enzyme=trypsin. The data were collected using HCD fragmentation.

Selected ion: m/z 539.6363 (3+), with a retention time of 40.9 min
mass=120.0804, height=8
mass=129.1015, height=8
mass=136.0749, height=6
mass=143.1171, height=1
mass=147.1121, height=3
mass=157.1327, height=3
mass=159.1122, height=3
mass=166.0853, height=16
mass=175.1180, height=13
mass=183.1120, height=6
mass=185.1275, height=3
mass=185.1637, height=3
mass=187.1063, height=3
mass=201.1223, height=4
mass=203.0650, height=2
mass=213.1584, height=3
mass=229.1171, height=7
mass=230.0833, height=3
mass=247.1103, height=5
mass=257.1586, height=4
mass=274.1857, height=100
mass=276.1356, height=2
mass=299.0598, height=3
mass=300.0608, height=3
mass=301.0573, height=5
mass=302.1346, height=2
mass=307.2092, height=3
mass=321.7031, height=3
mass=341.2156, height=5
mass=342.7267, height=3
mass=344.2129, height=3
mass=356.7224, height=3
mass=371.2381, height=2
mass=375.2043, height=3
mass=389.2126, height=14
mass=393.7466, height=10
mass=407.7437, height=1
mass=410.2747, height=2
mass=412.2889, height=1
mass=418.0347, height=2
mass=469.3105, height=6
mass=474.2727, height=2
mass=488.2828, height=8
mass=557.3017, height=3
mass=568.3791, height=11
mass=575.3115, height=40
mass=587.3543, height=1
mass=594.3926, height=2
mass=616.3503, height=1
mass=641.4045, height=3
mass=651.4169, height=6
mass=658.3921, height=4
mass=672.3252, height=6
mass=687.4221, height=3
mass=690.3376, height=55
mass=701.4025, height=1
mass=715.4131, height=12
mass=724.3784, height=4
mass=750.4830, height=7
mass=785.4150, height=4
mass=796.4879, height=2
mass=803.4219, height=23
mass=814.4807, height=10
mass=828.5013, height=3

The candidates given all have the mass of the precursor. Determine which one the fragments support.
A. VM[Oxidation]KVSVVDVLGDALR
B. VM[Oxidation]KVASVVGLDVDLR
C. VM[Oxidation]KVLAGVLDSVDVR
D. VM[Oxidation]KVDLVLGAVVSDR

Option C. Matches (b and y ions) = 4 for A, 4 for B, 15 for C and 5 for D.

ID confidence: near certain
Peaks accounted for:
157.1327	int LA-CO
159.1122	int SV-CO
175.1180	y1
183.1120	b2-CH4SO
185.1275	int LA
185.1637	int VL-CO
187.1063	int SV
201.1223	int LD-CO
203.0650	int DS
213.1584	int VL
229.1171	int LD
247.1103	b2
257.1586	y2-NH3
274.1857	y2
276.1356	int M[Oxidation]K
302.1346	int DSV
341.2156	int VLAG
375.2043	b3
389.2126	y3
407.7437	b8(2+)
410.2747	b4-CH4SO
412.2889	int KVLA
474.2727	b4
488.2828	y4
557.3017	y5-H2O
575.3115	y5
587.3543	b5
594.3926	b6-CH4SO
651.4169	b7-CH4SO
658.3921	b6
672.3252	y6-H2O
687.4221	a7
690.3376	y6
715.4131	b7
750.4830	b8-CH4SO
785.4150	y7-H2O
803.4219	y7
814.4807	b8